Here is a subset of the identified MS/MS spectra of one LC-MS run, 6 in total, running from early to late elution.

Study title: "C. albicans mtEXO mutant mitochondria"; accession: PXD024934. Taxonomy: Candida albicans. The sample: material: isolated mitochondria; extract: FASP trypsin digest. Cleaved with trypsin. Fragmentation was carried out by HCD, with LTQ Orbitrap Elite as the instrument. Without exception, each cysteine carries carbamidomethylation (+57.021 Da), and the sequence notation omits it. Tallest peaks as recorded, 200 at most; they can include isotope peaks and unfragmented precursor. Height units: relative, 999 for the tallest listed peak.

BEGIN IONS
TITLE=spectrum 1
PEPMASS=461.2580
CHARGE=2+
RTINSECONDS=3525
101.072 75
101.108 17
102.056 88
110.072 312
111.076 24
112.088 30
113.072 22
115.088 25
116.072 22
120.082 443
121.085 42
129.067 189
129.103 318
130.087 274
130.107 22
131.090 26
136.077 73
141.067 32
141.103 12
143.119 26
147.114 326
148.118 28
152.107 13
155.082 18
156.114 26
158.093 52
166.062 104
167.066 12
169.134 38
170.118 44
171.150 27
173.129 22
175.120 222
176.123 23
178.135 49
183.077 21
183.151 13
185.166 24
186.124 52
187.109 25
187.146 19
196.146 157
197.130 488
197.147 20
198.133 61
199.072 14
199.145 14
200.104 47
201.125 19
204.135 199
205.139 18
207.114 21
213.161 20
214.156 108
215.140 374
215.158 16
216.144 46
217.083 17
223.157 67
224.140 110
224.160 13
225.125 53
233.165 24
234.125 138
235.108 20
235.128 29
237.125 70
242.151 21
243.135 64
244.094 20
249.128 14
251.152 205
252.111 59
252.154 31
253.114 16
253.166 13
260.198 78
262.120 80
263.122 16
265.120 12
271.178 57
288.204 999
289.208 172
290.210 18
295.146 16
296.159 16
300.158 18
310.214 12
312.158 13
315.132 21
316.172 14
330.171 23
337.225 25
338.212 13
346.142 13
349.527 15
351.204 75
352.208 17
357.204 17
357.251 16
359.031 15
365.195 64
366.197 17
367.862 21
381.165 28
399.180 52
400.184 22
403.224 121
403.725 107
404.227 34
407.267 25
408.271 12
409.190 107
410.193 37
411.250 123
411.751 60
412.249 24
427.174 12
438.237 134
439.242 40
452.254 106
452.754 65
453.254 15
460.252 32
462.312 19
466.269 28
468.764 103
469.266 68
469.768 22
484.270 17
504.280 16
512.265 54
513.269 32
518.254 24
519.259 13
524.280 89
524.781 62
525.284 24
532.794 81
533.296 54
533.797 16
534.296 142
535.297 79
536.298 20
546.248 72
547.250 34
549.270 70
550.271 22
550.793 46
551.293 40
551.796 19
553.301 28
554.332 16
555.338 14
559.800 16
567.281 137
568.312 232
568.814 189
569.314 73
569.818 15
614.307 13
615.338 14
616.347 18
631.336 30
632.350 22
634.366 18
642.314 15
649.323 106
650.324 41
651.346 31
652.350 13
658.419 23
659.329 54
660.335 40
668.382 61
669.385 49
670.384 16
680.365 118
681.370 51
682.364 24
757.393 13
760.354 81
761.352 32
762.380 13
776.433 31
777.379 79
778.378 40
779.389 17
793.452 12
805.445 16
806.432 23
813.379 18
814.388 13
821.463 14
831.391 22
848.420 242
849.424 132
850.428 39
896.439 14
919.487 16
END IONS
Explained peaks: y1 +K 147.114; y2 +G 204.135; y3 +F 351.204; y4 +S 438.237; y5 +E 567.281; y6 +I 680.365; y7 +L 793.452; b2 +QL 242.151; y1-H2O 129.103; y1-NH3 130.087; y2-H2O 186.124; y2-NH3 187.109; y5-H2O 549.270; b2-H2O 224.140; b2-NH3 225.125; b3-H2O 337.225; b3-NH3 338.212; b4-H2O 466.269; b5-H2O 553.301; b7-H2O 757.393; a1 101.072; a2 214.156; precursor-H2O++ 452.254; immonium K 101.108; immonium E 102.056; immonium F 120.082; immonium F isotope 121.085; y1-H2O isotope 130.107; y1-NH3 isotope 131.090; y1 isotope 148.118; y2 isotope 205.139; a2 isotope 215.158; y3 isotope 352.208; y4 isotope 439.242; precursor-H2O++ isotope 452.754; precursor-H2O++ 2nd isotope 453.254; y5-H2O isotope 550.271; y6 isotope 681.370
Proposed peptides:
  QLIESFGK [firm]
Cleavages seen: 7 of 7
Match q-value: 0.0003
Species: Candida albicans
Precursor neutral mass: 920.501 Da

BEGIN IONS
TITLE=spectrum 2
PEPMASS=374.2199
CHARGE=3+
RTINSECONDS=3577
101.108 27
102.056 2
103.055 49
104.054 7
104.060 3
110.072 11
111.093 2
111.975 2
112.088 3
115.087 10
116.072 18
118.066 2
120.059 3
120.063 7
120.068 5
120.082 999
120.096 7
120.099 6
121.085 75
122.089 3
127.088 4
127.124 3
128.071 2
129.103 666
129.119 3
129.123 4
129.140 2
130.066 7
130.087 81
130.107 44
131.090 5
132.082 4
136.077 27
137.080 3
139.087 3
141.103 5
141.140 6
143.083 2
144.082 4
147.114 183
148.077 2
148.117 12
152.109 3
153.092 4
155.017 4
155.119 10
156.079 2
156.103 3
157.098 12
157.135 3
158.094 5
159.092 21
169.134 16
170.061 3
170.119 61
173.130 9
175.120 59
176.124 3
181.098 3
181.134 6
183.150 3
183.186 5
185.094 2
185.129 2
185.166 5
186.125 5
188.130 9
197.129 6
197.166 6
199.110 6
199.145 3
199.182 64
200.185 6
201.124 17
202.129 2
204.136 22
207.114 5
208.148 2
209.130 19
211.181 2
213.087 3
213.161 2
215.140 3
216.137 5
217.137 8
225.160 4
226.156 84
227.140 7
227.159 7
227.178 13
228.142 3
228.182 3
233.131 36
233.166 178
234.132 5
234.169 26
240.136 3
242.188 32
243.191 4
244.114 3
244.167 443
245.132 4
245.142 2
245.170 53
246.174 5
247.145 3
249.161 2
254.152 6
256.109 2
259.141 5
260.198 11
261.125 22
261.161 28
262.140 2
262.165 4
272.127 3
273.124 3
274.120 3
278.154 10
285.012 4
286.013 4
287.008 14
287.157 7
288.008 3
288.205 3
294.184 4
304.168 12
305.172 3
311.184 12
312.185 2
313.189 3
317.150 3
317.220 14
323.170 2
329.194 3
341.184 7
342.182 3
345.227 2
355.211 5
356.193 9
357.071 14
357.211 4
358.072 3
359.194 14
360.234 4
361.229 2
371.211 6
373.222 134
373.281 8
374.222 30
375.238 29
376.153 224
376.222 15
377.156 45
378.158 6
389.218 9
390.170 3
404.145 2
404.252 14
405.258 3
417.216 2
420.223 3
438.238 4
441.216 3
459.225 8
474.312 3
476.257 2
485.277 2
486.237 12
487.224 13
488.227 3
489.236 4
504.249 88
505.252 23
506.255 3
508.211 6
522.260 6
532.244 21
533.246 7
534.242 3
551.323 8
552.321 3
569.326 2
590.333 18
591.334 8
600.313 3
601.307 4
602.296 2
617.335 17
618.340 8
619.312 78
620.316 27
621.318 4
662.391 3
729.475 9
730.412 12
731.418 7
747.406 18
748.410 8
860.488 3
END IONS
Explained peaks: y1 +K 147.114; y2 +P 244.167; y3 +D 359.194; y4 +Y 522.260; y5 +P 619.312; y6 +K 747.406; y7 +I 860.488; b2 +FL 261.161; y1-H2O 129.103; y1-NH3 130.087; y2-H2O 226.156; y2-NH3 227.140; y3-H2O 341.184; y4-H2O 504.249; y5-H2O 601.307; a2 233.166; precursor+++ 374.222; DP-CO internal 185.094; LI-CO internal 199.182; DP internal 213.087; LI internal 227.178; PY-CO internal 233.131; IK internal 242.188; PY internal 261.125; PYD internal 376.153; KPY internal 389.218; immonium K 101.108; immonium F 120.082; immonium Y 136.077; immonium F isotope 121.085; immonium F 2nd isotope 122.089; y1-NH3 isotope 131.090; immonium Y isotope 137.080; y1 isotope 148.117; LI-CO internal isotope 200.185; y2-H2O isotope 227.159; LI internal isotope 228.182; PY-CO internal isotope 234.132; a2 isotope 234.169; IK internal isotope 243.191; y2 isotope 245.170; y2 2nd isotope 246.174; b2 isotope 262.165; PYD internal isotope 377.156; PYD internal 2nd isotope 378.158; y4-H2O isotope 505.252; y4-H2O 2nd isotope 506.255; y5 isotope 620.316; y5 2nd isotope 621.318; y6 isotope 748.410
Proposed peptides:
  FLIKPYDPK [firm]
Cleavages seen: 7 of 8
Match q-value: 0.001
Species: Candida albicans
Precursor neutral mass: 1119.638 Da

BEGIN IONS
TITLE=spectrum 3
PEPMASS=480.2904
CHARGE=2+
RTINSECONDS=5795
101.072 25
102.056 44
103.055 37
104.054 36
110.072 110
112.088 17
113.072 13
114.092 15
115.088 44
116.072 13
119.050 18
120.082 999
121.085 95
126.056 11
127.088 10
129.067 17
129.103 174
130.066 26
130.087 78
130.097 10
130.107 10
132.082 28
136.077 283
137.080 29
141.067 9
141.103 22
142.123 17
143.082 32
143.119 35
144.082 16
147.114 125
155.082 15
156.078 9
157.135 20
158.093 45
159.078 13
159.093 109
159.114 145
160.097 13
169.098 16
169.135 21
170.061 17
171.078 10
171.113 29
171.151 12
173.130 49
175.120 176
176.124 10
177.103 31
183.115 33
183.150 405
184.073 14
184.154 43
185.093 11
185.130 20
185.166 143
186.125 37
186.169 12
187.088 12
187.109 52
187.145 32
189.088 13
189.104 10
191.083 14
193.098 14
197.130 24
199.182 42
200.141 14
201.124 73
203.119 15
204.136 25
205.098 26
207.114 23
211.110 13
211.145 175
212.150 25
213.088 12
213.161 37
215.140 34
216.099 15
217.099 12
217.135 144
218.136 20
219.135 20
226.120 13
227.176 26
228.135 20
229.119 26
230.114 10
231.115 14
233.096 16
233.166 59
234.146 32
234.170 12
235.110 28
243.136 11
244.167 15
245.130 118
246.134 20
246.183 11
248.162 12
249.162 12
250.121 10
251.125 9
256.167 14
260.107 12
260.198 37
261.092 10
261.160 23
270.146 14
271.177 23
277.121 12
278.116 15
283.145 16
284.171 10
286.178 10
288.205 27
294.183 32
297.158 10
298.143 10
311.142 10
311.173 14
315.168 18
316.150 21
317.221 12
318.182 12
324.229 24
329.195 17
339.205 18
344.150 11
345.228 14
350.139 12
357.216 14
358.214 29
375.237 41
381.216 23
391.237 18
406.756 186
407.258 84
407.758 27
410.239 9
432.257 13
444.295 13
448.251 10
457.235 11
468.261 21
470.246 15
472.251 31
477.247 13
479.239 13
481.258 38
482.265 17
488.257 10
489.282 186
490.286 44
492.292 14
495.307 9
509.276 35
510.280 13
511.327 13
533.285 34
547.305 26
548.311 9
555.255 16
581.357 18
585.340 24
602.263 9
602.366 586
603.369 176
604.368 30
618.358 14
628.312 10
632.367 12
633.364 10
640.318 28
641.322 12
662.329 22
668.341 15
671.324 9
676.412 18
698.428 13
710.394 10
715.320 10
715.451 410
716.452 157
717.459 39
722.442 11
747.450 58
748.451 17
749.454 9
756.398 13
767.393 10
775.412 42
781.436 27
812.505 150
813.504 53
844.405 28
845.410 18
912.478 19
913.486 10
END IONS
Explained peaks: y1 +R 175.120; y2 +L 288.205; y3 +S 375.237; y4 +N 489.282; y5 +L 602.366; y6 +I 715.451; y7 +P 812.505; y7++ 406.756; b2 +FP 245.130; b3 +I 358.214; b5 +LN 585.340; y1-NH3 158.093; y2-NH3 271.177; y4-NH3 472.251; y6-NH3 698.428; a2 217.135; SL-CO internal 173.130; SL-H2O internal 183.115; PI-CO internal 183.150; IL-CO internal 199.182; LN-CO internal 200.141; SL internal 201.124; PI internal 211.145; IL internal 227.176; LN internal 228.135; LNS-H2O internal 297.158; LNS internal 315.168; PIL internal 324.229; immonium R-NH3 112.088; immonium F 120.082; immonium F isotope 121.085; y1 isotope 176.124; PI-CO internal isotope 184.154; PI internal isotope 212.150; a2 isotope 218.136; b2 isotope 246.134; y7++ isotope 407.258; y7++ 2nd isotope 407.758; y4 isotope 490.286; y5 isotope 603.369; y5 2nd isotope 604.368; y6 isotope 716.452; y6 2nd isotope 717.459; y7 isotope 813.504
Proposed peptides:
  FPILNSLR [firm]
Cleavages seen: 7 of 7
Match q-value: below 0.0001
Species: Candida albicans
Precursor neutral mass: 958.566 Da
Likely interfering peptide: VIAALTMLK (2+), giving y1 147.114; b2 213.161; y2 260.198; y3 391.237; y4 492.292; y6 676.412; y7 747.450

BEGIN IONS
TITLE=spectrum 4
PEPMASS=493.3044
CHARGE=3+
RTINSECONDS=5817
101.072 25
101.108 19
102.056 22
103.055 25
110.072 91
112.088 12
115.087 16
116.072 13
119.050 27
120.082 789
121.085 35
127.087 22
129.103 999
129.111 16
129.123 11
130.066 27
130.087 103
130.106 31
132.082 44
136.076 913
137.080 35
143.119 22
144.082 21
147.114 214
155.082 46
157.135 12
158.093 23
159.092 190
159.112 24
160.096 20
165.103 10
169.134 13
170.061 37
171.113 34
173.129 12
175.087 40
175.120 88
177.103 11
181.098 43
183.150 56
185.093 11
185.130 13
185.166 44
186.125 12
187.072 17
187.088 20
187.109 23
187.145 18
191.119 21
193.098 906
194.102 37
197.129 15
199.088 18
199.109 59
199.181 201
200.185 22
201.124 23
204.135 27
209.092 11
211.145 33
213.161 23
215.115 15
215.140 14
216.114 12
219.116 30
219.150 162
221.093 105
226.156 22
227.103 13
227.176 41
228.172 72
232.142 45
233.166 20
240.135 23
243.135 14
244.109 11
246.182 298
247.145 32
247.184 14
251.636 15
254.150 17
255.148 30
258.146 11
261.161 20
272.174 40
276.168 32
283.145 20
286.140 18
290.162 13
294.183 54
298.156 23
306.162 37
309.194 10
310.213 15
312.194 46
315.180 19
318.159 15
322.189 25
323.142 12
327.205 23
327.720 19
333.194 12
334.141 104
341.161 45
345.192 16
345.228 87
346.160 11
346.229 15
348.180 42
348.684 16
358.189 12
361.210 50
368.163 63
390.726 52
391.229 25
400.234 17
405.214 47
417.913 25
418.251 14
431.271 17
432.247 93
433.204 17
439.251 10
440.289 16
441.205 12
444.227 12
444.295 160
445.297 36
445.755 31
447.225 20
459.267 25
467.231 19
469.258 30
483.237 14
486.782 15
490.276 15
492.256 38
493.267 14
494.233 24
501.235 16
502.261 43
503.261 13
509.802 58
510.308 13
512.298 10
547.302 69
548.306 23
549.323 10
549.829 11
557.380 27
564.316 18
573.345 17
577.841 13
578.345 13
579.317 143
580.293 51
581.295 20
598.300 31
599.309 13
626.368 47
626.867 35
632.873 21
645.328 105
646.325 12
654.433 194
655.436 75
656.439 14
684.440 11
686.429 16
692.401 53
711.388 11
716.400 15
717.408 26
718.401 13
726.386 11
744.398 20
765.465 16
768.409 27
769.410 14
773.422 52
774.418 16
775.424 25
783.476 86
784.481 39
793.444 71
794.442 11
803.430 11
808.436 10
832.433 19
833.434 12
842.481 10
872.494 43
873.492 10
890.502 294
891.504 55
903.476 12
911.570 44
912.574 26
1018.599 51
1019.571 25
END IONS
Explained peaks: y1 +R 175.120; y2 +G 232.142; y3 +I 345.228; y4 +V 444.295; y5 +I 557.380; y6 +P 654.433; y6++ 327.720; y7 +E 783.476; y8 +K 911.570; y10++ +GW 577.841; y11++ +P 626.368; y11+++ 417.913; b2 +LI 227.176; y1-NH3 158.093; y2-NH3 215.115; y7-H2O 765.465; a2 199.181; immonium K 101.108; immonium E 102.056; immonium R-NH3 112.088; immonium W 159.092; immonium W isotope 160.096; a2 isotope 200.185; y3 isotope 346.229; y11+++ isotope 418.251; y4 isotope 445.297; y10++ isotope 578.345; y11++ isotope 626.867; y6 isotope 655.436; y6 2nd isotope 656.439; y7 isotope 784.481; y8 isotope 912.574
Proposed peptides:
  LIPGWKEPIVIGR [good]
Cleavages seen: 10 of 12
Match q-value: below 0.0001
Species: Candida albicans
Precursor neutral mass: 1476.891 Da

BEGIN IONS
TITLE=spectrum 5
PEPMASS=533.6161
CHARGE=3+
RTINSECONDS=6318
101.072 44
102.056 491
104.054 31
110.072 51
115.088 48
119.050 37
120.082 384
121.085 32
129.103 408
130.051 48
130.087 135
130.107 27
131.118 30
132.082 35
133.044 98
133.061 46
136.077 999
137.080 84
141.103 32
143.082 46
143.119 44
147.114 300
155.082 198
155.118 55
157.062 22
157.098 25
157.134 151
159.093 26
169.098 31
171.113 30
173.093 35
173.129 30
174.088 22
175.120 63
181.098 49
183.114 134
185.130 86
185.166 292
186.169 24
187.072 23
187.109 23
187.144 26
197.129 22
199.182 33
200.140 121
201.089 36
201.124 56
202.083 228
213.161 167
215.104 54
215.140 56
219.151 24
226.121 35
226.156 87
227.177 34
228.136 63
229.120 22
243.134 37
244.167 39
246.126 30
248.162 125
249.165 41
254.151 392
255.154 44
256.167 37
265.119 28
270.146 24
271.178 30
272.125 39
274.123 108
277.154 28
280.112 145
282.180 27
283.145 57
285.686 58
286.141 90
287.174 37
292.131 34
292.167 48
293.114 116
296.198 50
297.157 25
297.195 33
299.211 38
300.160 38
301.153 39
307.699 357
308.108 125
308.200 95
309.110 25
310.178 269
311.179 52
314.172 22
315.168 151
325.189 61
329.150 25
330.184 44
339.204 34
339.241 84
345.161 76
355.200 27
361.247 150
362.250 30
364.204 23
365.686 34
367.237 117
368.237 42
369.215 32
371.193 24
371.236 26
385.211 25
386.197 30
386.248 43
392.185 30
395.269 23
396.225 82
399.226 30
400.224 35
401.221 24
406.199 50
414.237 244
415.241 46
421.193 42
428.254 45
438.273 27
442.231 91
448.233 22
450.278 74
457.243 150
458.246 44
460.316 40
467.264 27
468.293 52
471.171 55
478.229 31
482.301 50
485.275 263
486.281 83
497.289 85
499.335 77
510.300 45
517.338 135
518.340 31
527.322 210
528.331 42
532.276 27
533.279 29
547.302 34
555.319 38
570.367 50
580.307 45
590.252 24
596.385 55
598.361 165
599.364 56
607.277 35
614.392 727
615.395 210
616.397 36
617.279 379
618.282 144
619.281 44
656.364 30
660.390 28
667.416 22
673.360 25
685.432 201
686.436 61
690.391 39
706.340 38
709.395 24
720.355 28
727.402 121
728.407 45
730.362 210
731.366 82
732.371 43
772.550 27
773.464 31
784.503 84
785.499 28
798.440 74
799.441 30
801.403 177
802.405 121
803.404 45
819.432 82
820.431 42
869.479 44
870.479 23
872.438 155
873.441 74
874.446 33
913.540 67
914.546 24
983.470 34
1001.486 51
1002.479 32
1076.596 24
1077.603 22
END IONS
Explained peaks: y1 +K 147.114; y2 +Y 310.178; y3 +F 457.243; y4 +C 617.279; y5 +I 730.362; y5++ 365.686; y6 +A 801.403; y7 +A 872.438; y8 +E 1001.486; b2 +AK 200.140; b3 +V 299.211; b4 +D 414.237; b5 +A 485.275; b6 +I 598.361; b7 +E 727.402; b7++ 364.204; b8 +A 798.440; b9 +A 869.479; y1-H2O 129.103; y1-NH3 130.087; y2-H2O 292.167; y8-H2O 983.470; b2-NH3 183.114; b3-NH3 282.180; b3-H2O++ 141.103; b4-H2O 396.225; b5-H2O 467.264; b7-H2O 709.395; b7-H2O++ 355.200; a6 570.367; AAI internal 256.167; EAA internal 272.125; VDA internal 286.141; AIE internal 314.172; AIC internal 345.161; AIEA internal 385.211; VDAI internal 399.226; ICF internal 421.193; CFY internal 471.171; immonium E 102.056; immonium F 120.082; immonium C(cam) 133.044; immonium Y 136.077; immonium F isotope 121.085; y1-H2O isotope 130.107; immonium Y isotope 137.080; y2 isotope 311.179; b4 isotope 415.241; y3 isotope 458.246; b5 isotope 486.281; b6 isotope 599.364; y4 isotope 618.282; y4 2nd isotope 619.281; b7 isotope 728.407; y5 isotope 731.366; y5 2nd isotope 732.371; b8 isotope 799.441; y6 isotope 802.405; y6 2nd isotope 803.404; b9 isotope 870.479; y7 isotope 873.441; y7 2nd isotope 874.446
Proposed peptides:
  AKVDAIEAAICFYK [firm]
Cleavages seen: 12 of 13
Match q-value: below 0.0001
Species: Candida albicans
Precursor neutral mass: 1597.826 Da

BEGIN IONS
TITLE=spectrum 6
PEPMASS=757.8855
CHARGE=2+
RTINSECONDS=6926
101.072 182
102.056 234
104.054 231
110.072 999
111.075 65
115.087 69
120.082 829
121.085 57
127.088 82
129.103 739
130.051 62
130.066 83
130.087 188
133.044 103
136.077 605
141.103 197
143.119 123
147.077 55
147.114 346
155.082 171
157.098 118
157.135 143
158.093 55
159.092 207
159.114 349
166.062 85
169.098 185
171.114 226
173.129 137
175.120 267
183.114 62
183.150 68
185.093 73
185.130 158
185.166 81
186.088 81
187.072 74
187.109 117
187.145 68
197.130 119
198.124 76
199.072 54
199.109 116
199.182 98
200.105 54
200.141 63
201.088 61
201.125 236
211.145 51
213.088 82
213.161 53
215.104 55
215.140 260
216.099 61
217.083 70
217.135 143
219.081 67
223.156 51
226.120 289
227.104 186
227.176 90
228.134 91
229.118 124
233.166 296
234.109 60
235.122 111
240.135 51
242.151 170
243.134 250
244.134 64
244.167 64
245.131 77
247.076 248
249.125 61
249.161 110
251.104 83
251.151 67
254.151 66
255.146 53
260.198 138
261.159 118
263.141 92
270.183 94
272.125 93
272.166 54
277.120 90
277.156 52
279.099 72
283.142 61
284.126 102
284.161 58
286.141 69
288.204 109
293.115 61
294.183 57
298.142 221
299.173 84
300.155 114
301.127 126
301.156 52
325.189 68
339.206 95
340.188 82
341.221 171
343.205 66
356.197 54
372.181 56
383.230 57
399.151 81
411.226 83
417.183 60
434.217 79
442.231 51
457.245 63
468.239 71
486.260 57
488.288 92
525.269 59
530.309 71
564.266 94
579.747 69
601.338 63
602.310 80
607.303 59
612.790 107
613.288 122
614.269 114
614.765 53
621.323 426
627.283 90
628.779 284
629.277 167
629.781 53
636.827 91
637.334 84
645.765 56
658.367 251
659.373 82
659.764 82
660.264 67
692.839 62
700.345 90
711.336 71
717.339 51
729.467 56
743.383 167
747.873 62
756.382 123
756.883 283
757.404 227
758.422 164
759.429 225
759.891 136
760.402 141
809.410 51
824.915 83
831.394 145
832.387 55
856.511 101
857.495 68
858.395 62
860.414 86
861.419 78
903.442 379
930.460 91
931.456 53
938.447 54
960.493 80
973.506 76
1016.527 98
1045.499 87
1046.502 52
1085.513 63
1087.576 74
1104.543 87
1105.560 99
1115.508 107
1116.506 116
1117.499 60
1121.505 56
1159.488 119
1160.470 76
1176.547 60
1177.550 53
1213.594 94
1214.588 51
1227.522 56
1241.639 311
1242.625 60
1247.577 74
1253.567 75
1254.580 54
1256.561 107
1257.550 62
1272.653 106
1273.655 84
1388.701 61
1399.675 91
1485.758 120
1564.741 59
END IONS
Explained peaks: y1 +K 147.114; y4 +NYT 525.269; y7 +SFT 860.414; y8 +L 973.506; b2 +AP 169.098; b3 +E 298.142; b4 +I 411.226; b10 1104.543; y1-H2O 129.103; y1-NH3 130.087; a2 141.103; a4 383.230; immonium E 102.056; immonium M 104.054; immonium F 120.082; immonium Y 136.077; immonium F isotope 121.085; y7 isotope 861.419
Proposed peptides:
  APEIMLSFTNYTK [firm]
Cleavages seen: 8 of 12
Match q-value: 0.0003
Species: Candida albicans
Precursor neutral mass: 1513.756 Da